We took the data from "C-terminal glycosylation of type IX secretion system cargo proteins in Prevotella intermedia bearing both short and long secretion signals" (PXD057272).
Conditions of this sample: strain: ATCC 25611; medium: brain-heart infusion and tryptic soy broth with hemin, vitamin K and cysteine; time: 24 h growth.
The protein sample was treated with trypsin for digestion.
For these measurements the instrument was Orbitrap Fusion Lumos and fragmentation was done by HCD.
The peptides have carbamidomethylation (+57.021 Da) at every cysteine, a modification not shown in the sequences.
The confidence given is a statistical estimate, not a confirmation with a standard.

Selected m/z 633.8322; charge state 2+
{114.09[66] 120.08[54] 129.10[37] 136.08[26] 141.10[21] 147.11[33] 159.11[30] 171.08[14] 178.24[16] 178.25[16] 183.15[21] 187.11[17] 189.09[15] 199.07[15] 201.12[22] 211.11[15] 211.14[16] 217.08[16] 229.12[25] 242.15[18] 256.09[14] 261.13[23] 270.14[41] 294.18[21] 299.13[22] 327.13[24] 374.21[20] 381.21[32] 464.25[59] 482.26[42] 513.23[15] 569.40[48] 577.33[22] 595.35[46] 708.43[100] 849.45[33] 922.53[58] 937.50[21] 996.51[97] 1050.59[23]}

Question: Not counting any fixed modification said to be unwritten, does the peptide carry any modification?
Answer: Yes, it bears deamidation on N5.

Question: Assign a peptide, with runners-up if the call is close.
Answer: ESGAN[Deamidated]VLLTSFK (high)

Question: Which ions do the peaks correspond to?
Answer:
| m/z | ion |
|---|---|
| 120.08 | immonium F |
| 129.10 | y1-H2O |
| 147.11 | y1 |
| 189.09 | a2 |
| 199.07 | b2-H2O |
| 217.08 | b2 |
| 256.09 | b3-H2O |
| 294.18 | y2 |
| 327.13 | b4-H2O |
| 381.21 | y3 |
| 464.25 | y4-H2O |
| 482.26 | y4 |
| 577.33 | y5-H2O |
| 595.35 | y5 |
| 708.43 | y6 |
| 922.53 | y8 |
| 1050.59 | y10 |